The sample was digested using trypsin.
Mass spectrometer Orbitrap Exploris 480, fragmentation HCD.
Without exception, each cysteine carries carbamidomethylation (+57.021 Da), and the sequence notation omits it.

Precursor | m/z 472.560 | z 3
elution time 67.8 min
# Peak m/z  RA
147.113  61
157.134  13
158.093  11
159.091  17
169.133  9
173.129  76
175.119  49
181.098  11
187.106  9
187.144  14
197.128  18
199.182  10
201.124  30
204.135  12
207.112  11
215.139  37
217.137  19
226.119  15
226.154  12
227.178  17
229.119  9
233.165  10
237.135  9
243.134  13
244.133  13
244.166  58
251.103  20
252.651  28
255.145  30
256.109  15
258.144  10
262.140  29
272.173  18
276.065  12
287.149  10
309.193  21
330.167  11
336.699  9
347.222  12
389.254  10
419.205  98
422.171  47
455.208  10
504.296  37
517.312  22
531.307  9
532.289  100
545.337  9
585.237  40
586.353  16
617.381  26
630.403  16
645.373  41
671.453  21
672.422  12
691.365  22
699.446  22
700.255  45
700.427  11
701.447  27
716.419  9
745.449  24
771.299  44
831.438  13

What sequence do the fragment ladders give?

The precursor, m/z 472.560 with charge state 3+, has neutral mass 1414.658 Da.

y ions read from the C-terminal end; the starting point is water plus a proton (19.018):
y1 147.113: +128.095 = K
y2 262.140: +115.027 = D
y3 422.171: +160.031 = C(+57.02)
y4 585.237: +163.066 = Y
y5 700.255: +115.018 = D
y6 771.299: +71.044 = A
Step from the final y ion to the whole peptide (MH+): 644.37 = a gap of unknown composition

Starting from a proton (1.007), the b series reads from the N-terminus:
b 419.205: +418.198 = a gap of unknown composition
b 532.289: +113.084 = L/I
b 645.373: +113.084 = L/I
b 831.438: +186.065 = a gap that may be W, or A + D, or E + G (this step gives no order)

Sequence with mass gaps: <gap 418.198>LLADYCDK. I and L are not distinguished.

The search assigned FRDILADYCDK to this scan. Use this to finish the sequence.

418.198: FRD, 418.196 by calculation
Whole peptide: calculated 1414.655 Da, measured 1414.658.

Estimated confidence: firm
Peak assignments:
y1: 147.113
y2-H2O: 244.133
y2: 262.140
b2-NH3: 287.149
b3: 419.205
y3: 422.171
a4: 504.296
b4: 532.289
y4: 585.237
a5: 617.381
b5: 645.373
y5: 700.255
y6: 771.299
b7: 831.438